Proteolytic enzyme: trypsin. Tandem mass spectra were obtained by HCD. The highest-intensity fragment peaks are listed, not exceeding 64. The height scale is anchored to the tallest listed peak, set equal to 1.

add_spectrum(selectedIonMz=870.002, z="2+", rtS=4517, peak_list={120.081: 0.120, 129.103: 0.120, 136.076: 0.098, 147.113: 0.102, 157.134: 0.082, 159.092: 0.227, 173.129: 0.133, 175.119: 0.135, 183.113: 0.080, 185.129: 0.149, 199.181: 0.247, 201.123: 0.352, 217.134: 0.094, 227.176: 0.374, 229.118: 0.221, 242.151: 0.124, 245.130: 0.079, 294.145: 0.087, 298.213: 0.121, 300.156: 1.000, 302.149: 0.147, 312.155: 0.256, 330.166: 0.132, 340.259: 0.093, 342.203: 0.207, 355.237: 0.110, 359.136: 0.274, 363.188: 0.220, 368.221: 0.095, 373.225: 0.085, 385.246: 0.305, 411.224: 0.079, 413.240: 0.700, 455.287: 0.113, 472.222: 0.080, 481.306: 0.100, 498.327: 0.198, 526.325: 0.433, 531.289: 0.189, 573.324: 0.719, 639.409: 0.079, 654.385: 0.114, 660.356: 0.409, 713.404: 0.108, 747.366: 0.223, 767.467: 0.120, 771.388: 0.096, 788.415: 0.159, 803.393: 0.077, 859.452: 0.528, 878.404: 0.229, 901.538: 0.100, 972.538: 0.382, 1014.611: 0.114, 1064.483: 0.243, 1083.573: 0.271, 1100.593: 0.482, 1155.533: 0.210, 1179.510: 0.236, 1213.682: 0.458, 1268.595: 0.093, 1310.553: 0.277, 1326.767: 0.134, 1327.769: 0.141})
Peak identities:
y1 147.113
y3 363.188
y5 573.324
y6 660.356
y7 788.415
y8 859.452
y9 972.538
y10 1100.593
y11 1213.682
y12 1326.767
b2 185.129
b3 300.156
b4 413.240
b5 526.325
b6 639.409
b7 767.467
y1-18 129.103
y7-17 771.388
y10-17 1083.573
a2 157.134
a4 385.246
a5 498.327
LS-28 internal 173.129
LS-18 internal 183.113
LL-28 internal 199.181
LS internal 201.123
LL internal 227.176
DL internal 229.118
IQ internal 242.151
LSE-18 internal 312.155
LSE internal 330.166
LLI internal 340.259
DLL internal 342.203
LIQ internal 355.237
DLLI internal 455.287
y12 13C 1327.769
Candidate: IADLLIQLAQSPLSEK - secure
Chemical formula: C78H135N19O25
Theoretical neutral mass: 1737.9877 Da
Bond coverage: 12 of 15
Precursor neutral mass: 1737.989 Da